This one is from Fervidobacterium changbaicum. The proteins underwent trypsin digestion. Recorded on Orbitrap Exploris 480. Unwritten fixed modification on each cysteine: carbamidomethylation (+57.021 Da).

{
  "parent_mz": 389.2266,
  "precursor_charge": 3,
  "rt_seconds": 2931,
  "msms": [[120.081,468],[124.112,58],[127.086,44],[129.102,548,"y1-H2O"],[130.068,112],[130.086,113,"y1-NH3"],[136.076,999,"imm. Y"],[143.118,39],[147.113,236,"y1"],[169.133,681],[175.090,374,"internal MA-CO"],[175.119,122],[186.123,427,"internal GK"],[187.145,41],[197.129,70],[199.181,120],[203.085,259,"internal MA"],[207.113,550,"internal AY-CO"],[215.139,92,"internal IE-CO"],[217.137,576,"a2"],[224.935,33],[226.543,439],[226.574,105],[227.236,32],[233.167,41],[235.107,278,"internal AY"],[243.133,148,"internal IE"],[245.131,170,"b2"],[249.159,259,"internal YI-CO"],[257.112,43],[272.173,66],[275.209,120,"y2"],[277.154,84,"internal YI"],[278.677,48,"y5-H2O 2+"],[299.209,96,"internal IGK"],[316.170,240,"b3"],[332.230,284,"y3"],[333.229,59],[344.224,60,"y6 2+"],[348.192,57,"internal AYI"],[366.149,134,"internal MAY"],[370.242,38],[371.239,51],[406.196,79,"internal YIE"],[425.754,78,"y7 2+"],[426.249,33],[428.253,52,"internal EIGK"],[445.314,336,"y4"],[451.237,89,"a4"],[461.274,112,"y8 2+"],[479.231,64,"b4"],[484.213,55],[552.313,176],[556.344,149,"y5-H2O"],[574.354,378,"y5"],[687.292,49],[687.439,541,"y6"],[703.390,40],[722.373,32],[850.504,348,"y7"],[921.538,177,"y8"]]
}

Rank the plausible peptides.
IMAYIEIGKK
Certainty: very strong, 99%

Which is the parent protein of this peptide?
L-glutamate gamma-semialdehyde dehydrogenase (pruA, A0ABX5QSU3), residues 379 to 388.

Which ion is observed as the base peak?
The peak at m/z 136.076 is the ion imm. Y, which here means the immonium ion of tyrosine.